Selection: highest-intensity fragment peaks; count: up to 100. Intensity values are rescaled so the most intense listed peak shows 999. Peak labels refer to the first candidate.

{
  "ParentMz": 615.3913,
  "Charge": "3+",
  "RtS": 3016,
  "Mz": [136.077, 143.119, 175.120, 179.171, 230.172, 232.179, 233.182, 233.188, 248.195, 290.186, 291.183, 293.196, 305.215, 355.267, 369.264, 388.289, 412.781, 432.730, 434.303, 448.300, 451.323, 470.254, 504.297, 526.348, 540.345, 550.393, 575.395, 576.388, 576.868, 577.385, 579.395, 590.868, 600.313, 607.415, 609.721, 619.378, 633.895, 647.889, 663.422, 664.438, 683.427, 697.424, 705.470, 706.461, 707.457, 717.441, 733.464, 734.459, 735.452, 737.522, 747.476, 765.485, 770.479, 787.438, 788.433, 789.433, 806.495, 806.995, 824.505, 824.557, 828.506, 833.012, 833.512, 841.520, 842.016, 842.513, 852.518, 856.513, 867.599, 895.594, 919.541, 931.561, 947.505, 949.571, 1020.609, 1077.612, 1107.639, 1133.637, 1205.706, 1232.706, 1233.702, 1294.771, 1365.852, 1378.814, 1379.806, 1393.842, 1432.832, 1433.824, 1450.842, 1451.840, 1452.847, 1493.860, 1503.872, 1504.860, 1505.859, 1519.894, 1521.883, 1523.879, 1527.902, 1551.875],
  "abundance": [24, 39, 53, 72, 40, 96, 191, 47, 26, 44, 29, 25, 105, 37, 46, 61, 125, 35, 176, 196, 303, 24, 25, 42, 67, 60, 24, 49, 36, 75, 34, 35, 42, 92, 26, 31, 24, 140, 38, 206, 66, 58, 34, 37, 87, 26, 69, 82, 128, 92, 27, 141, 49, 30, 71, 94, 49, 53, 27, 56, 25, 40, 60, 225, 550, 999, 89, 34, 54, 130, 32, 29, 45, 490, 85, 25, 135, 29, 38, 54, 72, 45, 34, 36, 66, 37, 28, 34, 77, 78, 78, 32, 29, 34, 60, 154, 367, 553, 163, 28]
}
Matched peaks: 451.323 is y1; 550.393 is y2; 607.415 is y3; 664.438 is y4; 765.485 is y5; 852.518 is y6; 949.571 is y7; 1020.609 is y8; 1107.639 is y9; 737.522 is b1; 369.264 is b1++; 824.557 is b2; 412.781 is b2++; 895.594 is b3; 448.300 is b3++; 540.345 is b5++; 590.868 is b6++; 619.378 is b7++; 1294.771 is b8; 647.889 is b8++; 1393.842 is b9; 697.424 is b9++; 747.476 is y5-H2O; 931.561 is y7-H2O; 867.599 is a3; 1365.852 is a9; 609.721 is precursor-NH3+++; 305.215 is intact tag
Likeliest peptide: [TMTpro]-K[TMTpro]SAPSTGGVK[TMTpro] (99%)
PTMs: a TMTpro tag on the N-terminus, a TMTpro tag on K1 and a TMTpro tag on K10
Elemental formula: C63[13C]21H145N15[15N]6O23
Calculated monoisotopic mass: 1843.1349 Da
Share of listed intensity explained: 32%
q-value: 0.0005

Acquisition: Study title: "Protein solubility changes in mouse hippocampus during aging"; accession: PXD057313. Organism: Mus musculus. Sample details: run type: fraction series; material: hippocampus; fraction: 15. Proteins were cut into peptides with trypsin. Recorded with HCD fragmentation (instrument: Orbitrap Exploris 480).